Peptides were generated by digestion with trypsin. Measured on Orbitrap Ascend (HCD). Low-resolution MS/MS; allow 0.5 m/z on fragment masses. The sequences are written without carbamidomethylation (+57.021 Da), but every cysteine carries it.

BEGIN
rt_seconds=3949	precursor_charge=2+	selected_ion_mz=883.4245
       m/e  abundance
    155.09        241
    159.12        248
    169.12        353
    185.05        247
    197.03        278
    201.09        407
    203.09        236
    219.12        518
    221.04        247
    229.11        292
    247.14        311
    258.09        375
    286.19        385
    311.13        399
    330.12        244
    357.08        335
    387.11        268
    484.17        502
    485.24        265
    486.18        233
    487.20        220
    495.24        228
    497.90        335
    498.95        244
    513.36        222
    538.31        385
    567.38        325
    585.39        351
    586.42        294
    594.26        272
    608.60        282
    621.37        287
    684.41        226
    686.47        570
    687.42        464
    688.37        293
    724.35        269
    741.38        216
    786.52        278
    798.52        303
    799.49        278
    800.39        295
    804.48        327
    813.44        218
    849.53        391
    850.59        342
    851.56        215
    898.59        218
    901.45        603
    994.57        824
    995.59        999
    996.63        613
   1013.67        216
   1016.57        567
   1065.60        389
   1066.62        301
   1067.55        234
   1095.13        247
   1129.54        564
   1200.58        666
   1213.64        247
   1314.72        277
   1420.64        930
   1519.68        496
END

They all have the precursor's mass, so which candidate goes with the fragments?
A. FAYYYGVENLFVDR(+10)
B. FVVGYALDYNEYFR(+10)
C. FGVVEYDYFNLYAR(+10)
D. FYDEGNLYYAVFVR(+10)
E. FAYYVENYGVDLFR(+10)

B, namely FVVGYALDYNEYFR(+10). The matched b and y ions number 2 for A, 9 for B, 1 for C, 2 for D and 2 for E.

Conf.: 99%
Annotation: 185.05: y1; 495.24: y3; 901.45: y6; 1016.57: y7; 1129.54: y8; 1200.58: y9; 1420.64: y11; 1519.68: y12; 247.14: b2; 229.11: b2-H2O; 219.12: a2; 538.31: a5